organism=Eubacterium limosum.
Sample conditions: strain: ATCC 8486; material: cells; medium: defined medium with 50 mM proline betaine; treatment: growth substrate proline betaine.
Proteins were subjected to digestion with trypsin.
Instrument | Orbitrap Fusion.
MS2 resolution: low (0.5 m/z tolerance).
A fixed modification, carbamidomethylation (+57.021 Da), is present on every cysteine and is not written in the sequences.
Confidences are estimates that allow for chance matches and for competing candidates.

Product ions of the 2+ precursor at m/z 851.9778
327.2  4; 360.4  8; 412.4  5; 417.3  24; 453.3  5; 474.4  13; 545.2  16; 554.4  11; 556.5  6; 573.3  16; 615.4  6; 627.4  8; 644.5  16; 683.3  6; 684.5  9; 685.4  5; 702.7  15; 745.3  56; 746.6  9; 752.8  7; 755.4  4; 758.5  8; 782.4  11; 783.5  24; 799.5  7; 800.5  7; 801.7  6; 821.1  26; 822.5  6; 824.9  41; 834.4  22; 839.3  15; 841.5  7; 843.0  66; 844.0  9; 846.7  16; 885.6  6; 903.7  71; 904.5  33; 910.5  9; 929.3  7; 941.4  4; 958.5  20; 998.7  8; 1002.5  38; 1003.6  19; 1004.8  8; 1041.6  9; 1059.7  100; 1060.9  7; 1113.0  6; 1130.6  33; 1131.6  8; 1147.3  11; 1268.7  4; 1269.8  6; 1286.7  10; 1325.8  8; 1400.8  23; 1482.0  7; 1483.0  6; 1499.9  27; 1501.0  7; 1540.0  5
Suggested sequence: VNIFVAGVGTGGTLGGVGK
Conf.: firm, 99%
Elemental formula: C76H127N21O23; Precursor error: -0.2 ppm; Share of listed intensity explained: 75%; From protein: Cysteine synthase (B2M23_03850, A0AAC9QSC8); Organism: Eubacterium limosum; Precursor neutral mass: 1701.941 Da; Order not shown by the fragments: V1-I3, G11-L14, G18-K19
Fragment assignments:
327.2	b3
360.4	y4
417.3	y5
474.4	b4
545.2	a5
556.5	b5-NH3
573.3	b5
615.4	y15++
627.4	b6-NH3
644.5	b6
683.3	b7-H2O
684.5	b7-NH3
745.3	y9
782.4	b8-H2O
783.5	b8-NH3
843.0	precursor-H2O++
846.7	y10
885.6	y11-H2O
903.7	y11
904.5	y11 M+1
958.5	b10
998.7	b11-NH3
1002.5	y12
1003.6	y12 M+1
1041.6	y13-H2O
1059.7	y13
1060.9	y13 M+1
1130.6	y14
1131.6	y14 M+1
1268.7	b14-H2O
1269.8	b14-NH3
1286.7	b14
1325.8	b15-H2O
1400.8	b16
1482.0	b17-H2O
1483.0	b17-H2O M+1
1499.9	b17
1501.0	b17 M+1
1540.0	b18-NH3